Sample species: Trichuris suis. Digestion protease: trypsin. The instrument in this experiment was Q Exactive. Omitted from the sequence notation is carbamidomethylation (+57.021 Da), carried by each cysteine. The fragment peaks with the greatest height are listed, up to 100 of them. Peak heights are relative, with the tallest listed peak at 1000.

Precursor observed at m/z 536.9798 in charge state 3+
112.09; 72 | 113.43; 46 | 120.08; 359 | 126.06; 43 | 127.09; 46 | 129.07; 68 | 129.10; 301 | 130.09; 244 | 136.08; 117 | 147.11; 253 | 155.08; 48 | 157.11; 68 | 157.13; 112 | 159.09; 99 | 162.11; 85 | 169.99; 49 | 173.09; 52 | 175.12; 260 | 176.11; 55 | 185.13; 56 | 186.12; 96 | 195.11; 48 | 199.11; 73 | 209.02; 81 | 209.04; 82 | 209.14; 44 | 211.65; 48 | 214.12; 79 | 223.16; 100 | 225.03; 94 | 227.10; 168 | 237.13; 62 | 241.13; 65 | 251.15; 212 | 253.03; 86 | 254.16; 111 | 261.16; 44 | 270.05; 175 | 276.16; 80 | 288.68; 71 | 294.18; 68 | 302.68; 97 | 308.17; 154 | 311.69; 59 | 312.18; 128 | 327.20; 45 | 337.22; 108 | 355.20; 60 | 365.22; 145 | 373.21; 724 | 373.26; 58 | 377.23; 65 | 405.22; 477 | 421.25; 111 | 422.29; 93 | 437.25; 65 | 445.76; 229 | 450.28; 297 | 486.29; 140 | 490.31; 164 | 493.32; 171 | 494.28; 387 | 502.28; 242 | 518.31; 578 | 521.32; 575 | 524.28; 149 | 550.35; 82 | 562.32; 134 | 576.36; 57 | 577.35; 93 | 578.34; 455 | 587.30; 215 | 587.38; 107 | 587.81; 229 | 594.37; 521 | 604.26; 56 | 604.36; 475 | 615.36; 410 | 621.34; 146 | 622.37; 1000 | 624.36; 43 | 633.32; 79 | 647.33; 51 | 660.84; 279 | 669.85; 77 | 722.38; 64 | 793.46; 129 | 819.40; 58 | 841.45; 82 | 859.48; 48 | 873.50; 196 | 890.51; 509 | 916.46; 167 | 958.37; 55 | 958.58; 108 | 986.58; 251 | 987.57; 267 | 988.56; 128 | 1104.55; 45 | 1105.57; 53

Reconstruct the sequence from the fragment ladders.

Neutral mass 1607.918 Da (precursor m/z 536.9798, 3+).

y-ion series, C-terminus onward, starting at 19.018 (water plus a proton):
y1 147.11: +128.09 = K
y2 276.16: +129.05 = E
y3 373.21: +97.05 = P
y4 486.29: +113.08 = L/I
y ion 793.46: +307.17 = a gap of unknown composition
y ion 890.51: +97.05 = P
y ion 987.57: +97.06 = P
Beyond the last y ion, up to the whole peptide (MH+): 621.35 = a gap of unknown composition

b ladder (N-terminus first), start = proton (1.007):
b2 254.16: +253.15 = a gap (could be P + R, in either order)
b4 450.28: +196.12 = a gap (could be P + V, in either order)
b5 521.32: +71.04 = A
b6 622.37: +101.05 = T
b ion 873.50: +251.13 = a gap of unknown composition
b ion 986.58: +113.08 = L/I

b 873.50 plus y 793.46 differs from the neutral mass plus two protons by 57.03 = G
b 986.58 plus y 486.29 differs from the neutral mass plus two protons by 137.06 = H

What the steps support is {253.15}{196.12}ATPPGLHLPEK; they leave the rest open. I and L are not distinguished.

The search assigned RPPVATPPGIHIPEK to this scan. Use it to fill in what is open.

- RP: calculated 253.154, observed 253.15
- PV: calculated 196.121, observed 196.12
Total: 1607.915 Da calculated, 1607.918 Da from the precursor.

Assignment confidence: 0.99
Peak annotations:
m/z 112.09: R-17 immonium
m/z 127.09: PG-28 internal
m/z 129.10: y1-18
m/z 130.09: y1-17
m/z 147.11: y1
m/z 155.08: PG internal
m/z 173.09: AT internal
m/z 176.11: b3^2+
m/z 195.11: PP internal
m/z 199.11: TP internal
m/z 223.16: IH-28 internal
m/z 227.10: PE internal
m/z 237.13: b2-17
m/z 251.15: IH internal
m/z 254.16: b2
m/z 261.16: b5^2+
m/z 276.16: y2
m/z 294.18: PPV internal
m/z 302.68: b6-18^2+
m/z 308.17: GIH internal
m/z 311.69: b6^2+
m/z 312.18: y5^2+
m/z 355.20: y3-18
m/z 365.22: PPVA internal
m/z 373.21: y3
m/z 405.22: PGIH internal
m/z 421.25: GIHI internal
m/z 422.29: a4
m/z 437.25: b9^2+
m/z 445.76: y8^2+
m/z 450.28: b4
m/z 486.29: y4
m/z 493.32: a5
m/z 494.28: y9^2+
m/z 502.28: PPGIH internal
m/z 518.31: PGIHI internal
m/z 521.32: b5
m/z 562.32: b11^2+
m/z 594.37: a6
m/z 604.36: b6-18
m/z 615.36: PPGIHI internal
m/z 622.37: b6
m/z 793.46: y7
m/z 873.50: b9
m/z 890.51: y8
m/z 958.58: a10
m/z 986.58: b10
m/z 987.57: y9